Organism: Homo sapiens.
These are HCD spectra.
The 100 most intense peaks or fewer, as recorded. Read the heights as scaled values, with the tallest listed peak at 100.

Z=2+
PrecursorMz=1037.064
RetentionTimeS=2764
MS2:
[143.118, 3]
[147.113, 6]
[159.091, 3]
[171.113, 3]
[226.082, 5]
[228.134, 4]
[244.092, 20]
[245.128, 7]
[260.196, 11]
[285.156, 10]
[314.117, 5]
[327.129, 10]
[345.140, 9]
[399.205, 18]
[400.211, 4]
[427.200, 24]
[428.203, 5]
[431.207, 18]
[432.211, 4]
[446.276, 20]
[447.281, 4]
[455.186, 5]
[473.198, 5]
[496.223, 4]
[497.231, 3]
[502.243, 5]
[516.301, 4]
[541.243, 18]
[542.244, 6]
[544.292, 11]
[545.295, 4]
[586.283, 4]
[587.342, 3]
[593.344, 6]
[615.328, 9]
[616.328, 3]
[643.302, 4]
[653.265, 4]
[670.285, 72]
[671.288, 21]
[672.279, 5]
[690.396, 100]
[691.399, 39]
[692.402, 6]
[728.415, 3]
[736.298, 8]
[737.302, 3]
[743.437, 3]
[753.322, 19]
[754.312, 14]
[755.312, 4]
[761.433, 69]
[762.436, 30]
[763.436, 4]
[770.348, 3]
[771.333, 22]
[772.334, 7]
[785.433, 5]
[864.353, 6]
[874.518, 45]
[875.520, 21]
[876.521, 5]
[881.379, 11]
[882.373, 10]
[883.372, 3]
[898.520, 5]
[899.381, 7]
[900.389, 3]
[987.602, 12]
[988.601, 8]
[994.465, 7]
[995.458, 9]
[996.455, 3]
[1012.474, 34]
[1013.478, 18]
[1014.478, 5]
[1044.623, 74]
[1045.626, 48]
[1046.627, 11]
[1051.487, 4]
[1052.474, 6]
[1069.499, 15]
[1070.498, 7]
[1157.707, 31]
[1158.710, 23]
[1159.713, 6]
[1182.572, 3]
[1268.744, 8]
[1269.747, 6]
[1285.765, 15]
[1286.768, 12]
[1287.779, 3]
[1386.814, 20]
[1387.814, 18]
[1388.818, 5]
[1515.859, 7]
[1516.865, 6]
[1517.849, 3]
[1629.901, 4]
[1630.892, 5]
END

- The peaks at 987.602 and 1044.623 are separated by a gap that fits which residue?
  The gap amounts to 57.021; the matching residue is glycine (G) at residue mass 57.021.

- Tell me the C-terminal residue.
  The residue is lysine (K).

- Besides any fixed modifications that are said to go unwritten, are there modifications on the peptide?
  Yes, this peptide has carbamidomethylation on C1.

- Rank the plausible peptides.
  1. C[+57.0215]IGLNETQLGIIAPFWLK (confident, 99%)

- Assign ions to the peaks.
  int IG-CO = 143.118 | y1 = 147.113 | W immonium = 159.091 | int IG = 171.113 | int NE-H2O = 226.082 | int LN = 228.134 | int NE = 244.092 | int PF = 245.128 | y2 = 260.196 | int GLN = 285.156 | int NET-H2O = 327.129 | int NET = 345.140 | int PFW = 431.207 | int PFW iso1 = 432.211 | y3 = 446.276 | y3 iso1 = 447.281 | int NETQ = 473.198 | int APFW = 502.243 | b5-NH3 = 541.243 | b5-NH3 iso1 = 542.244 | int PFWL = 544.292 | int PFWL iso1 = 545.295 | y4 = 593.344 | b6-NH3 = 670.285 | b6-NH3 iso1 = 671.288 | y5 = 690.396 | y5 iso1 = 691.399 | y5 iso2 = 692.402 | y6 = 761.433 | y6 iso1 = 762.436 | y6 iso2 = 763.436 | b7-H2O = 770.348 | b7-NH3 = 771.333 | b7-NH3 iso1 = 772.334 | y7 = 874.518 | y7 iso1 = 875.520 | y7 iso2 = 876.521 | y8 = 987.602 | y8 iso1 = 988.601 | b9-NH3 = 1012.474 | b9-NH3 iso1 = 1013.478 | b9-NH3 iso2 = 1014.478 | y9 = 1044.623 | y9 iso1 = 1045.626 | y9 iso2 = 1046.627 | b10-NH3 = 1069.499 | b10-NH3 iso1 = 1070.498 | y10 = 1157.707 | y10 iso1 = 1158.710 | y10 iso2 = 1159.713 | b11-NH3 = 1182.572 | y11-NH3 = 1268.744 | y11-NH3 iso1 = 1269.747 | y11 = 1285.765 | y11 iso1 = 1286.768 | y11 iso2 = 1287.779 | y12 = 1386.814 | y12 iso1 = 1387.814 | y12 iso2 = 1388.818 | y13 = 1515.859 | y13 iso1 = 1516.865 | y14 = 1629.901 | y14 iso1 = 1630.892

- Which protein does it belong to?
  Enoyl-CoA delta isomerase 1, mitochondrial (ECI1, P42126), residues 173 to 190.